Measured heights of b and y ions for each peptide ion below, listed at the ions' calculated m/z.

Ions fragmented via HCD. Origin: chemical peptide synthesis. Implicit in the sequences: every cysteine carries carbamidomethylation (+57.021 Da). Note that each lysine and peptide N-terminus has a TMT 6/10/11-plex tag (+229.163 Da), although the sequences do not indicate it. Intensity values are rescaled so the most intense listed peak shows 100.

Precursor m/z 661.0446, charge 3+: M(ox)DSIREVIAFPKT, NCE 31
574.376 100 y3
721.445 33 y4
745.451 67 y11 2+

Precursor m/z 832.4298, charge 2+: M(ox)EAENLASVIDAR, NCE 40
175.119 22 y1
246.156 100 y2
361.183 4 y3
377.206 2 b1
474.267 2 y4
506.248 1 b2
573.336 2 y5
577.285 1 b3
660.367 3 y6
706.328 2 b4
731.405 4 y7
820.371 5 b5
844.489 2 y8
933.455 1 b6
958.532 5 y9
1087.574 2 y10
1158.611 5 y11
1287.654 4 y12

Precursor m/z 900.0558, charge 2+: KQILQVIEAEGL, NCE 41
132.102 21 y1
189.123 17 y2
584.895 100 b6 2+
587.428 38 b1
641.437 21 b7 2+
705.958 12 b8 2+
715.487 38 b2
828.571 29 b3
941.655 25 b4
1069.713 33 b5
1168.782 8 b6